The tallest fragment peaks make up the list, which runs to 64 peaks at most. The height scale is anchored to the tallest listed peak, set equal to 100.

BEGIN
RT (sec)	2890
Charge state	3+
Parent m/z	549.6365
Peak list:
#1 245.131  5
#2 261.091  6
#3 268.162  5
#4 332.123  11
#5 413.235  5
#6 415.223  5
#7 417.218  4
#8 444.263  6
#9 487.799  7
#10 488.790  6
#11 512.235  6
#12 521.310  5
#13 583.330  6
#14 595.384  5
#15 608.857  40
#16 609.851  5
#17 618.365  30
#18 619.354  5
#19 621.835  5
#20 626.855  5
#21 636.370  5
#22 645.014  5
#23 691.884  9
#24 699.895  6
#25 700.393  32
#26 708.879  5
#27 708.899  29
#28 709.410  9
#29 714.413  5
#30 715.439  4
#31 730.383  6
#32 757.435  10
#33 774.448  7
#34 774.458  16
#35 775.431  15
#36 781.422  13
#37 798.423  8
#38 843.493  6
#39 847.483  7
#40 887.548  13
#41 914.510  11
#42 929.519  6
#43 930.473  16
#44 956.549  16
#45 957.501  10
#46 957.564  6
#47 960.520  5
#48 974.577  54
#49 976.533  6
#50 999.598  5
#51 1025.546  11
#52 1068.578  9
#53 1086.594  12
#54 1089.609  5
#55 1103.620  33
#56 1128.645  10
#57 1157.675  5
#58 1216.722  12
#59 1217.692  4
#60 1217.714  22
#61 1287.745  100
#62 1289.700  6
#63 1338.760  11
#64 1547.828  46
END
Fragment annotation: 521.31 (y4) | 618.37 (y5 +P) | 774.46 (y6 +R) | 887.55 (y7 +I) | 974.58 (y8 +S) | 487.80 (y8^2+) | 1103.62 (y9 +E) | 1216.72 (y10 +L) | 608.86 (y10^2+) | 1287.75 (y11 +A) | 708.90 (y12^2+ +E) | 1547.83 (y13 +M) | 757.44 (y6-NH3) | 957.56 (y8-NH3) | 1086.59 (y9-NH3) | 699.90 (y12-H2O^2+) | 700.39 (y12-NH3^2+) | 245.13 (int PF) | 261.09 (int ME)
Best candidate: VMEALESIRPFLNK (99%)
Precursor mass error: +0.9 ppm
Share of listed intensity explained: 58%
Bonds covered: 10 of 13
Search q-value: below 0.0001
Protein match: NifU family protein (D1631_07335, A0A3M7TFJ0)
Organism: Chryseobacterium nematophagum
Observed mass: 1645.888 Da
Order not fixed by the main ion series: F11-K14

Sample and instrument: Sample species: Chryseobacterium nematophagum. Recorded for this sample: material: culture supernatant (secreted proteins); genotype: wild type; time: overnight culture; extract: TCA precipitation. Protease for the digest: trypsin. Acquisition instrument: timsTOF HT.